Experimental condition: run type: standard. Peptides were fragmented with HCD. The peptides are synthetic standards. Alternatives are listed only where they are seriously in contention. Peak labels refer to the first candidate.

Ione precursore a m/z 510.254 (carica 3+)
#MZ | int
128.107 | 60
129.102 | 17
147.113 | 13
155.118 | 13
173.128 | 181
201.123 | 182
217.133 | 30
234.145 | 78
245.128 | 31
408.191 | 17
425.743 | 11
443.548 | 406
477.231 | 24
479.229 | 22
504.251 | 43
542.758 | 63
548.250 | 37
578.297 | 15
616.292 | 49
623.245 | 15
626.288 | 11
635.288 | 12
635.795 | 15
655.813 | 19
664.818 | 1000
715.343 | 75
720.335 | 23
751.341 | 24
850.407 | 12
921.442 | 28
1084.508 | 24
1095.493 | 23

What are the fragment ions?
147.113 y1 +K
234.145 y2 +S
623.245 y5 +C[+57.0215]ND
751.341 y6 +K
850.407 y7 +V
921.442 y8 +A
1084.508 y9 +Y
542.758 y9^2
616.292 y10^2 +F
664.818 y11^2 +P
443.548 y11^3
715.343 y12^2 +T
477.231 y12^3
201.123 b2 +VT
129.102 y1-H2O
655.813 y11-H2O^2
173.128 a2
504.251 parent-H2O^3
217.133 PF-CO internal
245.128 PF internal
408.191 PFY internal
479.229 PFYA internal
578.297 PFYAV internal

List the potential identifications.
VTPFYAVKC[+57.0215]NDSK
Posterior probability: 99%